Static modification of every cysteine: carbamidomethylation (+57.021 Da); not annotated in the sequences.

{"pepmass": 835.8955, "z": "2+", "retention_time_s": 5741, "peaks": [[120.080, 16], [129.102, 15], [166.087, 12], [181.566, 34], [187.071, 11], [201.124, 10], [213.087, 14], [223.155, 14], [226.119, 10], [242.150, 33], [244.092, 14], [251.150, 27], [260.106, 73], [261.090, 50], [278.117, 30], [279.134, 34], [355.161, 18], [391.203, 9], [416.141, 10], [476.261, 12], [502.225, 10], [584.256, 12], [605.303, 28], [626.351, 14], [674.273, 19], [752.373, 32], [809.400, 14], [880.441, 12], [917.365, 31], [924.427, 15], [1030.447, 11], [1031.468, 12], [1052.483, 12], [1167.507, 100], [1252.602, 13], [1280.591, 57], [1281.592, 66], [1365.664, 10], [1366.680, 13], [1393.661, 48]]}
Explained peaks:
278.117: y2
391.203: y3
251.150: b2
476.261: b4
605.303: b5
752.373: b6
809.400: b7
924.427: b8
1052.483: b9
1167.507: b10
584.256: b10++
1280.591: b11
1393.661: b12
260.106: y2-H2O
261.090: y2-NH3
223.155: a2
1252.602: a11
226.119: internal PQ
242.150: internal LQ
244.092: internal DQ
355.161: internal PQE
416.141: internal GDQD
120.080: immonium F
1281.592: b11 isotope
ID: HLPQEFGDQDLLQM
Conf.: fair, 65%
Other contenders: HLPQEFGDQDILQM, speculative, 30%
Observed mass: 1669.776 Da

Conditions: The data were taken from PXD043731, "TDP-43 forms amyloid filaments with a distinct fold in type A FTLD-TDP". Organism(s): Homo sapiens. Proteins were digested with chymotrypsin. MS2 spectra: HCD, acquired on Orbitrap Eclipse.